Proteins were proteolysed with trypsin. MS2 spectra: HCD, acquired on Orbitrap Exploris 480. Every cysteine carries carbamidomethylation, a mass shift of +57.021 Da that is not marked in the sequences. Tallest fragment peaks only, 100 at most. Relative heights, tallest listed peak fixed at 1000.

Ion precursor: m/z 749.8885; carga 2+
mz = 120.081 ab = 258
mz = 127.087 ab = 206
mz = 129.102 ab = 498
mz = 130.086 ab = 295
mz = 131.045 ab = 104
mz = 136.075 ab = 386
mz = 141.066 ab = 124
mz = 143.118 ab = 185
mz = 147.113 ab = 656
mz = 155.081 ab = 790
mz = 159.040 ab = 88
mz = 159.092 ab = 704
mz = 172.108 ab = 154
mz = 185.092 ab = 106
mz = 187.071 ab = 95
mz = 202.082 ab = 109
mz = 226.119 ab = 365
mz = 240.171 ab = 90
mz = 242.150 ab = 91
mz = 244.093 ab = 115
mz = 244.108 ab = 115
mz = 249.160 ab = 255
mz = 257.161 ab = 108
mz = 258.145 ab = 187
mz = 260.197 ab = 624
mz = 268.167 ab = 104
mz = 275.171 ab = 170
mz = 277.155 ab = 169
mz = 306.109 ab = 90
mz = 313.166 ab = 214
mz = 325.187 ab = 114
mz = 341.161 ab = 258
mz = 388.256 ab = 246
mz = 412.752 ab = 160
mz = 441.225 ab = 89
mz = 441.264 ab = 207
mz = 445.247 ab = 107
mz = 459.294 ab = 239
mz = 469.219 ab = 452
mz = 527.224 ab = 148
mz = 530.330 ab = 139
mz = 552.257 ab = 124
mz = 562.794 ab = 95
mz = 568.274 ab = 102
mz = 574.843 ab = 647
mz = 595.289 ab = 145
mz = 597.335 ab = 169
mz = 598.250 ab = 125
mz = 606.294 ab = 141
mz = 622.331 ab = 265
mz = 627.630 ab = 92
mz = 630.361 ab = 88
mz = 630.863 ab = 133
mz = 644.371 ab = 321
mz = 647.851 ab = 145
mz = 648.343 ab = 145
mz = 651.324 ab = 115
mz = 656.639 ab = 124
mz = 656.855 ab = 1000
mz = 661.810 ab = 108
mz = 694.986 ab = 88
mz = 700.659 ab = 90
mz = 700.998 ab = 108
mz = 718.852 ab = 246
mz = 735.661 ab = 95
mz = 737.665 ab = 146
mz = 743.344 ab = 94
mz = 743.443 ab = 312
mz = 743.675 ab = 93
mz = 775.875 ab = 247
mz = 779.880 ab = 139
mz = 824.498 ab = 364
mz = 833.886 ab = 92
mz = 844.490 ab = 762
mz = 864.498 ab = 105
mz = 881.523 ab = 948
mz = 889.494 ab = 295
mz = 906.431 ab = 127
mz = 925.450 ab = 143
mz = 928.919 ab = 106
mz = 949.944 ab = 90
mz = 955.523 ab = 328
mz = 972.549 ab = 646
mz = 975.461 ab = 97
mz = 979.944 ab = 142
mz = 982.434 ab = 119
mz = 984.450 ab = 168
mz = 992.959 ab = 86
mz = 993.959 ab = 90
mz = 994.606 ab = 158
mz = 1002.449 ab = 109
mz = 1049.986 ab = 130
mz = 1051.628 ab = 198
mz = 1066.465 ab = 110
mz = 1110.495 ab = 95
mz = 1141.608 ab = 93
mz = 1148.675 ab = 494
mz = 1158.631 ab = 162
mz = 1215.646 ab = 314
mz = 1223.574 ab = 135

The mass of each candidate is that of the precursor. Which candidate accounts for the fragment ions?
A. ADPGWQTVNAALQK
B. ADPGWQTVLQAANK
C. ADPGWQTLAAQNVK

A, namely ADPGWQTVNAALQK. The b and y ions that match come to 14 for A, 10 for B and 10 for C.

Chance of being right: 0.99
Assigned peaks: y1 = 147.113 | y2 = 275.171 | y3 = 388.256 | y4 = 459.294 | y5 = 530.330 | y6 = 644.371 | y7 = 743.443 | y8 = 844.490 | y9 = 972.549 | y10 = 1158.631 | y11 = 1215.646 | y12^2 = 656.855 | b2 = 187.071 | b5 = 527.224 | y1-18 = 129.102 | y1-17 = 130.086 | y2-18 = 257.161 | y2-17 = 258.145 | y9-17 = 955.523 | y10-17 = 1141.608 | y12-18^2 = 647.851 | y12-17^2 = 648.343 | int(PGW) = 341.161 | int(PGWQ) = 469.219 | imm W = 159.092